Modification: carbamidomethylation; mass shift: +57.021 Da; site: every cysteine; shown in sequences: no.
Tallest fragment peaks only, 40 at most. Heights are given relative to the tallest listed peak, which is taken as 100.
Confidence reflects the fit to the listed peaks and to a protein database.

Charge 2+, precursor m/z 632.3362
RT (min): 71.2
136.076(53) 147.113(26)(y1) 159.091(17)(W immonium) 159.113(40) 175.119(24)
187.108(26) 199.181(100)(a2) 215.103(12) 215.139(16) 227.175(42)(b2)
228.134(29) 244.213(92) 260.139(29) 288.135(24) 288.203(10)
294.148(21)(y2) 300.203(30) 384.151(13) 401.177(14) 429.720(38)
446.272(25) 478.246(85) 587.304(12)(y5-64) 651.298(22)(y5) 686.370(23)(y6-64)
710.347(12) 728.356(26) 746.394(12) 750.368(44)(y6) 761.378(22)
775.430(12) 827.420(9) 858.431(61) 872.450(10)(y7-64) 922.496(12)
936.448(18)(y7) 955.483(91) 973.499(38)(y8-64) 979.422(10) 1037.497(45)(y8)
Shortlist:
* LITWVDELM(ox)K (prob. 99%)
Modifications: oxidation on M9 | Precursor mass error: -0.2 ppm | Backbone bonds with an ion: 6 of 9 | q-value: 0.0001 | Protein match: Uncharacterized protein (EHI_178650, C4LUS9) | Location: 480-489 | Observed mass: 1262.658 Da
Probably co-isolated: QSNALVDVLPPEADSAIR [z=3] - 175.12 [y1]; 288.20 [y2]; 401.18 [b4]; 446.27 [y4]; 728.36 [b7]; 761.38 [y7]; 827.42 [b8]; 858.43 [y8]; 955.48 [y9]

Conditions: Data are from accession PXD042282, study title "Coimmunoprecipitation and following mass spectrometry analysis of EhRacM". Biological source: Entamoeba histolytica HM-1:IMSS. Recorded for this sample: strain: HM-1:IMSS; material: trophozoites; genotype: HA-EhRacM overexpression; treatment: DSP crosslinking; medium: BIS medium; extract: anti-HA co-immunoprecipitation eluate. Digestion was done with trypsin. Instrument = Orbitrap Fusion Lumos.